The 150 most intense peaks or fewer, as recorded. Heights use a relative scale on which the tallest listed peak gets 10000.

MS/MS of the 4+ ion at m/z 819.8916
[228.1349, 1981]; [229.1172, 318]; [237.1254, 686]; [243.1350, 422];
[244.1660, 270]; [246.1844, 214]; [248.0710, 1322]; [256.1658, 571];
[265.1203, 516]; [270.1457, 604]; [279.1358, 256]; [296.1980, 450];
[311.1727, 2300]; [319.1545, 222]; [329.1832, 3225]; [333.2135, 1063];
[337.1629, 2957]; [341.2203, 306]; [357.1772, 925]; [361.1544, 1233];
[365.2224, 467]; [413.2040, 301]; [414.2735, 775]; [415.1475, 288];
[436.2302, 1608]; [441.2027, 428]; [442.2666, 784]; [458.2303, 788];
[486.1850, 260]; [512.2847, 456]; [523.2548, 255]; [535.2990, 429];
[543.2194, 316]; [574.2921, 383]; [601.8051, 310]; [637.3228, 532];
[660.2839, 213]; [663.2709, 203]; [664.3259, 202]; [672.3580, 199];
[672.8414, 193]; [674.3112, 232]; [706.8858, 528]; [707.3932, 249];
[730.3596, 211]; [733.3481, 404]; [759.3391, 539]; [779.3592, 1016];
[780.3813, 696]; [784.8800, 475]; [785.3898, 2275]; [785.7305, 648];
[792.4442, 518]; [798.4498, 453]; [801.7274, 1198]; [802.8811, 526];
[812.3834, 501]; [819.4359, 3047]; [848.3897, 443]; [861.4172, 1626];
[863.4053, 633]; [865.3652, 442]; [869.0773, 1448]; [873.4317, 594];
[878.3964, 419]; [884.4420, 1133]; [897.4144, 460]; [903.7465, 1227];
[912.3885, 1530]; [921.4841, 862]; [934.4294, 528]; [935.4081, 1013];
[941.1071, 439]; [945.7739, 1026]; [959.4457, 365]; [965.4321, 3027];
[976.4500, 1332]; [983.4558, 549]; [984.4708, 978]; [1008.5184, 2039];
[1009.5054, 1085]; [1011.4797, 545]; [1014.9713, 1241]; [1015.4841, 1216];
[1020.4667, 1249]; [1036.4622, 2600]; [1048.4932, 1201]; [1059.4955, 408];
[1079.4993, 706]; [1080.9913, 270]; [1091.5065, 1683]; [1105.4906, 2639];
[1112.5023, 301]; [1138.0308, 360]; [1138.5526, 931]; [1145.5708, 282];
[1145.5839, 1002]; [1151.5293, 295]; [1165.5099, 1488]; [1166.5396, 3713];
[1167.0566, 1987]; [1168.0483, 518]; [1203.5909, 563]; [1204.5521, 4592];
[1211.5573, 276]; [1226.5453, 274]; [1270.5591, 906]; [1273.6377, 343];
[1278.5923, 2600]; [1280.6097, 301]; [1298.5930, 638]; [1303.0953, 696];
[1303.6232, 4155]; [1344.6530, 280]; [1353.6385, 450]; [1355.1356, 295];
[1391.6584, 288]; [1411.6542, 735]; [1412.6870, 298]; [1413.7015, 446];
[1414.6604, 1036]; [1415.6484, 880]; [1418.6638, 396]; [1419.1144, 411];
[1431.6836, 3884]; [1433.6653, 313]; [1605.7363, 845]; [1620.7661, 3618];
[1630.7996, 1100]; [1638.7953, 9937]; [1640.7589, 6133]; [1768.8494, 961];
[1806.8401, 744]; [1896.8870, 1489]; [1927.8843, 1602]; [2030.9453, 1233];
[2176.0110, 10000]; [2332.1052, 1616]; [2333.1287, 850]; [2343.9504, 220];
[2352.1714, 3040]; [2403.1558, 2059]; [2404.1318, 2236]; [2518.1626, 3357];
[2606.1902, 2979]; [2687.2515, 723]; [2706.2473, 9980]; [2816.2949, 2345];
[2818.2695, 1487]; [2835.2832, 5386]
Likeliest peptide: ITNLETSDAGVFTC[+57.0215]HATNAAGHSETSGTISVK [confident]
Modified residues: carbamidomethylation on C14
Share of listed intensity explained: 38%
Source protein: Titin isoform X1 (ttn.2, A0AC58GHF7)
Location: 5269-5300
Taxon: Danio rerio
What each peak is: internal AGV at 228.1349; y2 at 246.1844; b3-H2O at 311.1727; b3 at 329.1832; y3 at 333.2135; internal AAGH at 337.1629; internal NLE at 357.1772; a4 at 414.2735; b4 at 442.2666; y12++ at 601.8051; y13++ at 637.3228; y14-NH3++ at 664.3259; b6 at 672.3580; y14++ at 672.8414; y16++ at 780.3813; y8 at 792.4442; y24+++ at 801.7274; y26+++ at 869.0773; y18++ at 884.4420; y9 at 921.4841; y28+++ at 945.7739; y29+++ at 983.4558; b10-H2O at 984.4708; y10 at 1008.5184; y20++ at 1014.9713; y21-H2O++ at 1079.4993; y22++ at 1138.0308; y11 at 1145.5839; y23++ at 1166.5396; y13 at 1273.6377; y26++ at 1303.0953; y14 at 1344.6530; y27++ at 1353.6385; y17 at 1630.7996; y19 at 1927.8843; y21 at 2176.0110; y23 at 2332.1052; y24 at 2403.1558; y25 at 2518.1626; y27 at 2706.2473; y28-NH3 at 2818.2695; y28 at 2835.2832

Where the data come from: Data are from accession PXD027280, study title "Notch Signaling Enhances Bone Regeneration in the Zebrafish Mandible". The biological material was derived from Danio rerio. The sample: material: regenerating mandible tissue. Protease for the digest: trypsin. Analysis was carried out on Q Exactive HF. Fragment m/z values are singly charged equivalents where a charge could be assigned, and as recorded otherwise.